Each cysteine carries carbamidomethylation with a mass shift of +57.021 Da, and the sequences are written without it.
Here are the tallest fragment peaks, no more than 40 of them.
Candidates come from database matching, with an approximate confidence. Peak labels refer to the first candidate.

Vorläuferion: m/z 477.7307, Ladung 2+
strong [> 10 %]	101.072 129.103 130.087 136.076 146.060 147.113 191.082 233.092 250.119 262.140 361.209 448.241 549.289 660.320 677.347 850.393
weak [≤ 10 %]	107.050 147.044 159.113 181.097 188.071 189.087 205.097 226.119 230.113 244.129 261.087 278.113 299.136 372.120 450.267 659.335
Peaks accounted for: 147.113 (y1 +K), 262.140 (y2 +D), 361.209 (y3 +V), 448.241 (y4 +S), 549.289 (y5 +T), 677.347 (y6 +Q), 278.113 (b2 +NY), 129.103 (y1-H2O), 130.087 (y1-NH3), 244.129 (y2-H2O), 659.335 (y6-H2O), 660.320 (y6-NH3), 261.087 (b2-NH3), 250.119 (a2), 189.087 (int TS), 230.113 (int QT), 101.072 (imm. Q), 136.076 (imm. Y)
Proposed peptides:
1) NYQTSVDK: 0.99
Elemental formula: C40H63N11O16 | Calculated monoisotopic mass: 953.4454 Da | Error: +1.5 ppm | Explained intensity: 74% | Bonds covered: 6 of 7 | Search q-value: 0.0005 | Source protein: Fibrinogen gamma chain (FGG, F6W2Y1) | Organism: Equus caballus | Precursor neutral mass: 953.447 Da | Termini: one end was not made by the enzyme

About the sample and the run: The biological material was derived from Equus caballus. Sample details: material: synovial fluid; extract: ProteoMiner depleted. The peptides come from proteins digested with trypsin. The data come from Q Exactive.